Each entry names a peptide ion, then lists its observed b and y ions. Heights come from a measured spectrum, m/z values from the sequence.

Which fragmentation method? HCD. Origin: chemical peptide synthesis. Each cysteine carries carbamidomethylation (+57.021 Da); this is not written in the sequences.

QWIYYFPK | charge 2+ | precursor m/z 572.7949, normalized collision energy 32
147.113 100 y1+
244.166 999 y2+
315.145 60 b2+
391.234 300 y3+
428.229 30 b3+
554.297 190 y4+
717.361 450 y5+
830.445 250 y6+
1016.524 30 y7+

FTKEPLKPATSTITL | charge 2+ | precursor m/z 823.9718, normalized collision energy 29
132.102 80 y1+
233.150 789 y2+
249.123 190 b2+
346.234 40 y3+
377.218 260 b3+
506.261 999 b4+
557.319 30 b10++
600.835 50 b11++
603.314 50 b5+
635.361 20 y6+
651.359 400 b12++
699.914 50 y13++
707.901 300 b13++
716.398 210 b6+
750.438 20 y14++
758.424 230 b14++
803.451 260 y8+
844.493 270 b7+
931.546 80 y9+
1012.583 70 b9+
1044.630 30 y10+
1113.630 80 b10+
1141.683 480 y11+
1200.662 90 b11+
1270.725 120 y12+
1301.710 280 b12+
1398.820 50 y13+
1414.794 300 b13+

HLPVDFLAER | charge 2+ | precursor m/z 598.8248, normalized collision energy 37
175.119 140 y1+
251.150 699 b2+
304.162 10 y2+
375.199 20 y3+
473.753 20 y8++
488.283 20 y4+
635.351 320 y5+
750.378 70 y6+
849.446 40 y7+
946.499 999 y8+
1059.583 50 y9+

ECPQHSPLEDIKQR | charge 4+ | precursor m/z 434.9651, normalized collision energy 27
175.119 20 y1+
216.140 30 y3++
272.682 430 y4++
290.081 60 b2+
303.178 90 y2+
330.195 40 y5++
362.536 10 y9+++
394.717 30 y6++
408.223 60 y10+++
431.272 150 y3+
450.909 20 y11+++
451.259 30 y7++
483.260 999 y12+++
499.785 200 y8++
536.603 40 y13+++
543.301 160 y9++
611.831 280 y10++
659.383 70 y5+
675.860 20 y11++
788.426 80 y6+
901.510 20 y7+
998.563 60 y8+
1085.595 10 y9+

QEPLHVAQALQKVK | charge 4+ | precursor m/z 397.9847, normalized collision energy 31
147.113 596 y1+
187.642 20 y3++
246.181 424 y2+
251.671 30 y4++
258.108 121 b2+
303.156 40 b5++
308.213 141 y5++
328.878 20 y9+++
343.732 101 y6++
352.690 20 b6++
374.276 535 y3+
374.565 222 y10+++
407.761 91 y7++
412.259 131 y11+++
444.610 464 y12+++
452.238 81 b8++
487.756 30 b9++
492.814 212 y9++
502.335 999 y4+
561.343 494 y10++
615.419 464 y5+
617.885 141 y11++
666.411 50 y12++
686.456 515 y6+
775.410 71 b7+
814.515 91 y7+
885.552 161 y8+
984.620 61 y9+

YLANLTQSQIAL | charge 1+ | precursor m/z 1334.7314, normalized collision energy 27
277.155 30 b2+
348.192 40 b3+
444.282 30 y4+
462.235 170 b4+
575.319 370 b5+
676.366 300 b6+
760.420 150 y7+
804.425 450 b7+
891.457 330 b8+
987.547 40 y9+
1019.516 769 b9+
1132.600 999 b10+
1203.637 330 b11+

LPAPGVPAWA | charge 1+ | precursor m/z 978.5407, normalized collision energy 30
211.144 140 b2+
276.134 370 y2+
282.181 170 b3+
436.255 140 b5+
444.224 999 y4+
535.324 919 b6+
697.367 639 y7+
768.404 80 y8+
865.457 80 y9+
889.493 90 b9+

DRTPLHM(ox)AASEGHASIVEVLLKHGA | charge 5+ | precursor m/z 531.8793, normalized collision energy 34
147.076 182 y2+
263.161 91 y5++
284.135 818 y3+
319.703 272 y6++
360.693 363 b6++
369.237 182 y7++
412.230 272 y4+
434.211 272 b7++
469.729 182 b8++
473.886 272 b13+++
497.565 272 b14+++
505.248 363 b9++
525.314 636 y5+
526.576 999 b15+++
564.270 272 b16+++
583.320 363 b5+
597.293 182 b17+++
638.398 454 y6+
640.307 363 b18+++
641.796 182 b12++

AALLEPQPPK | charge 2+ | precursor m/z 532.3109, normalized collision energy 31
143.081 170 b2+
147.113 180 y1+
244.166 90 y2+
256.166 519 b3+
283.668 20 y5++
341.218 999 y3+
369.250 90 b4+
404.732 10 y7++
461.274 40 y8++
469.277 20 y4+
498.292 50 b5+
566.330 779 y5+
695.372 549 y6+
723.404 20 b7+
808.456 549 y7+
921.540 150 y8+

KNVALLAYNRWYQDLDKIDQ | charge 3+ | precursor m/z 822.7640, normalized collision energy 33
147.076 999 y1+
243.145 277 b2+
262.103 555 y2+
342.214 361 b3+
375.187 111 y3+
413.251 277 b4+
503.282 277 y4+
526.335 277 b5+
572.335 55 b10++
618.309 166 y5+
639.419 166 b6+
710.456 83 b7+
731.393 139 y6+
810.936 83 b13++
846.420 83 y7+
868.449 250 b14++
878.918 139 y13++
914.437 194 y14++
924.991 83 b15++
970.979 222 y15++
982.505 361 b16++
1027.521 222 y16++
1046.552 83 b17++
1063.039 222 y17++
1112.573 166 y18++
1169.595 166 y19++
1323.622 83 y10+

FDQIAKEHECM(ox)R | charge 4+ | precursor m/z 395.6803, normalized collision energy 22
263.103 30 b2+
323.831 20 b8+++
366.845 10 b9+++
397.187 20 y9+++
439.168 10 y6++
439.873 90 y10+++
478.215 999 y11+++
482.185 20 y3+
485.243 20 b8++
503.216 70 y7++
538.734 150 y8++
595.276 210 y9++
611.228 30 y4+

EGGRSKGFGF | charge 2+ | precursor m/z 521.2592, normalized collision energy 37
166.086 959 y1+
187.071 30 b2+
223.108 999 y2+
308.164 20 b6++
336.675 90 b7++
370.176 90 y3+
400.194 150 b4+
410.209 150 b8++
427.198 20 y4+
428.227 30 y8++
438.720 430 b9++
456.738 380 y9++
487.226 90 b5+
555.293 40 y5+
615.321 380 b6+
642.325 90 y6+
672.342 430 b7+
819.411 230 b8+
855.447 60 y8+
876.432 180 b9+
912.469 130 y9+

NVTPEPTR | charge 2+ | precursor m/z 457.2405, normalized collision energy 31
175.119 80 y1+
214.119 340 b2+
300.161 230 y5++
315.166 130 b3+
350.685 70 y6++
373.219 320 y3+
502.262 70 y4+
599.315 999 y5+
700.362 719 y6+
799.431 20 y7+

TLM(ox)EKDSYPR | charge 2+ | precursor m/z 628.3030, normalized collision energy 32
175.119 122 y1+
215.139 285 b2+
272.172 204 y2+
362.174 82 b3+
383.198 82 y6++
435.235 82 y3+
491.217 61 b4+
521.237 999 y8++
522.267 530 y4+
577.779 245 y9++
637.294 510 y5+
734.339 82 b6+
765.389 367 y6+
894.432 489 y7+
984.434 20 b8+
1041.467 245 y8+